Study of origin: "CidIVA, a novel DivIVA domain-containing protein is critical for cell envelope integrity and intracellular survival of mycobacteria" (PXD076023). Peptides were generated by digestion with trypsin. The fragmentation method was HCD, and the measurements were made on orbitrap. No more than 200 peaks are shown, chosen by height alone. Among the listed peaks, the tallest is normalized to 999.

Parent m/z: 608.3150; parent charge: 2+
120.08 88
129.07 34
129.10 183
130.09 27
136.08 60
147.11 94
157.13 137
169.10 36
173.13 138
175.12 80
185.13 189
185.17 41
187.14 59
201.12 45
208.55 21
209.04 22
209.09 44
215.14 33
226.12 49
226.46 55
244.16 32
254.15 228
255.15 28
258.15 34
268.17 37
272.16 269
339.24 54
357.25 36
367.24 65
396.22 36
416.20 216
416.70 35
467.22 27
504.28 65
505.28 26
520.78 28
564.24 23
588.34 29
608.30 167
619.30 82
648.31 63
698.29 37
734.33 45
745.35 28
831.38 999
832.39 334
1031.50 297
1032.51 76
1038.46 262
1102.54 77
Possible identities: {"LASLPDDLSER": "very strong, 99%"}
Modified residues: none | Elemental formula: C51H86N14O20 | Monoisotopic mass: 1214.6143 Da | Error: +1.0 ppm | Intensity explained: 67% | Bond coverage: 8 of 10 | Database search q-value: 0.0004
Fragment annotation: 157.13 = a2+, 173.13 = SL-CO internal, 175.12 = y1+, 185.13 = b2+, 201.12 = SL internal, 244.16 = a3+, 254.15 = b3-H2O+, 255.15 = b3-H2O+ M+1, 272.16 = b3+, 367.24 = b4-H2O+, 416.20 = y7++, 416.70 = y7++ M+1, 504.28 = y4+, 505.28 = y4+ M+1, 619.30 = y5+, 734.33 = y6+, 831.38 = y7+, 832.39 = y7+ M+1, 1031.50 = y9+, 1032.51 = y9+ M+1, 1102.54 = y10+